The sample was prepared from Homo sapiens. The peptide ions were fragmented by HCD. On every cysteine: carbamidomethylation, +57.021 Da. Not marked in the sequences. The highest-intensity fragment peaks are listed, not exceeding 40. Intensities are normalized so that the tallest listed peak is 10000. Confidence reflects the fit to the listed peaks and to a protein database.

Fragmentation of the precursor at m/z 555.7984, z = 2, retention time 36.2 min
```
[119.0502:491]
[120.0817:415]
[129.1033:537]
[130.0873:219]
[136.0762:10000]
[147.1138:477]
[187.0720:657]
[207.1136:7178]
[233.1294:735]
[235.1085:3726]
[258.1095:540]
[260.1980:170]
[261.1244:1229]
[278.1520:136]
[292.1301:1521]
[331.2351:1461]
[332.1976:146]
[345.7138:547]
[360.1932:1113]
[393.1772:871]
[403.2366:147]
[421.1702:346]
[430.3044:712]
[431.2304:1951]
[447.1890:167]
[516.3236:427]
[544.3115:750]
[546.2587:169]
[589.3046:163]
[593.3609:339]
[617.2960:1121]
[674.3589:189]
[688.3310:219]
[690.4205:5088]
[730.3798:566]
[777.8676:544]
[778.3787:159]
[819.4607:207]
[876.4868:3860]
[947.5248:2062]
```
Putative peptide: YAGEPYVAIK (secure)
Precursor mass error: +5.9 ppm | Bond coverage: 8 of 9
What each peak is: 147.11 = y1 | 260.20 = y2 | 331.24 = y3 | 430.30 = y4 | 690.42 = y6 | 345.71 = y6(2+) | 819.46 = y7 | 876.49 = y8 | 947.52 = y9 | 235.11 = b2 | 292.13 = b3 | 421.17 = b4 | 129.10 = y1-H2O | 130.09 = y1-NH3 | 207.11 = a2 | 393.18 = a4 | 187.07 = int(GE) | 233.13 = int(PY-CO) | 258.11 = int(AGE) | 261.12 = int(PY) | 360.19 = int(PYV) | 431.23 = int(PYVA) | 447.19 = int(GEPY) | 544.31 = int(PYVAI) | 136.08 = imm(Y)